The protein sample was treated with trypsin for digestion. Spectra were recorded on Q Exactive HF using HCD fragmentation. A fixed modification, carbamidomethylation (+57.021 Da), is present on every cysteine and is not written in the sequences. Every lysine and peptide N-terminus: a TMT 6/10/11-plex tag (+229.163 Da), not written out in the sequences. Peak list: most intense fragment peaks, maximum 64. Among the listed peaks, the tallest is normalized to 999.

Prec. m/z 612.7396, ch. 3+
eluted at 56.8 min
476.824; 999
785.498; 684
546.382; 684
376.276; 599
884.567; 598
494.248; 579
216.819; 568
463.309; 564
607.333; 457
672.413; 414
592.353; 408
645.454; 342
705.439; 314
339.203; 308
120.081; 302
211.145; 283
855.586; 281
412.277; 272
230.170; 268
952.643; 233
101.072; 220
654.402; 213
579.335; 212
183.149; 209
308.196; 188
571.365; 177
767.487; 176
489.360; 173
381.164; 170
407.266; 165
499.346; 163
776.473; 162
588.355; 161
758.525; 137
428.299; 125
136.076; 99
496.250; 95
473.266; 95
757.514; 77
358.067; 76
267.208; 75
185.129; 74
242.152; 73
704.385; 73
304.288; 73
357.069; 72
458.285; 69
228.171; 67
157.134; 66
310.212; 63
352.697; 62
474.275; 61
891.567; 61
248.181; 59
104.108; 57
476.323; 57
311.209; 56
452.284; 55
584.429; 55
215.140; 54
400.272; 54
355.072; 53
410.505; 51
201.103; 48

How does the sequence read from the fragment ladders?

Taking the precursor at m/z 612.7396 with its charge of 3+, we get a neutral mass of 1835.197 Da.

y series, C-terminal end first, starting from the mass of water plus a proton (19.018):
y1 376.276: +357.258 = K(+229.16)
y2 489.360: +113.084 = L/I
y3 546.382: +57.022 = G
y4 645.454: +99.072 = V
y6 855.586: +210.132 = perhaps L/I + P (order unknown)
y7 952.643: +97.057 = P
Difference between MH+ and the last y ion: 883.56 = a stretch of undetermined residues

b ladder (N-terminus first), start = proton (1.007):
b2 458.285: +457.278 = perhaps D + L/I, or E + V, after taking off the terminal +229.16 (order unknown)
b3 571.365: +113.080 = L/I
b4 672.413: +101.048 = T
b5 785.498: +113.085 = L/I
b6 884.567: +99.069 = V

From these steps alone: [457.278 Da]LTLVP[210.132 Da]VGLK. Read L as L or I.

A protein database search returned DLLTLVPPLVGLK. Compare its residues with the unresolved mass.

- [TMT6plex]-DL: calculated 457.274, observed 457.278
- PL: calculated 210.137, observed 210.132
Calculated mass 1835.190 Da; observed 1835.197 Da.

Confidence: 99%
Peak labels:
  376.276 y1+ +K
  489.360 y2+ +L
  546.382 y3+ +G
  645.454 y4+ +V
  855.586 y6+ +PL
  428.299 y6++
  952.643 y7+ +P
  476.824 y7++
  458.285 b2+ +DL
  571.365 b3+ +L
  672.413 b4+ +T
  785.498 b5+ +L
  884.567 b6+ +V
  654.402 b4-H2O+
  767.487 b5-H2O+
  183.149 internal PL-CO
  211.145 internal PL
  215.140 internal LT
  308.196 internal PPL
  310.212 internal LVP
  407.266 internal LVPP
  230.170 cleaved tag